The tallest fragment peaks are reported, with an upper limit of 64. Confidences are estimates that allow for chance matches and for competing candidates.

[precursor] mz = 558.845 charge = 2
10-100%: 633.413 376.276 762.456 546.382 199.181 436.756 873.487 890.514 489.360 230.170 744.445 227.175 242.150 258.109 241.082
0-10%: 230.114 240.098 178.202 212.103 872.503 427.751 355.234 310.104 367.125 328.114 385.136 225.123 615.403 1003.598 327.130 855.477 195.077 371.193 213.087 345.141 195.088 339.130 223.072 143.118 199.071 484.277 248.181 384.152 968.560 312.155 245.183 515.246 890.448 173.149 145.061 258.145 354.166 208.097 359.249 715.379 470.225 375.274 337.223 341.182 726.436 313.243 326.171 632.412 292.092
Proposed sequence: ILQESGLK[TMT6plex] (prob. 50%) / LIQESGLK[TMT6plex] (prob. 50%)
The I/L forms fit the peaks equally well.
Neutral mass: 1115.675 Da
Peak annotations for the leading candidate: {"y4": 633.413, "y1": 376.276, "y5": 762.456, "y3": 546.382, "a2": 199.181, "y6-H2O²⁺": 436.756, "y6-NH3": 873.487, "y6": 890.514, "y2": 489.360, "intact tag": 230.170, "y5-H2O": 744.445, "b2": 227.175, "LQ internal": 242.150, "QE internal": 258.109, "QE-CO internal": 230.114, "QE-H2O internal": 240.098, "y6-H2O": 872.503, "b3": 355.234, "y4-H2O": 615.403, "y7": 1003.598, "QES-H2O internal": 327.130, "LQE internal": 371.193, "QES internal": 345.141, "b4": 484.277, "SG internal": 145.061, "SGL internal": 258.145, "y1-NH3": 359.249, "b3-H2O": 337.223}

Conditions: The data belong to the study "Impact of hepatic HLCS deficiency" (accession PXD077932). Taxon: Mus musculus. The sample: run type: fraction series; material: liver; genotype: Hlcs floxed; time: 24 h fasted; tmt mix: eGFP-injected control and iCre-injected Hlcs liver knockout; fraction: 13. The sample was digested using trypsin. Precursors were fragmented using HCD; instrument: Orbitrap Fusion Lumos.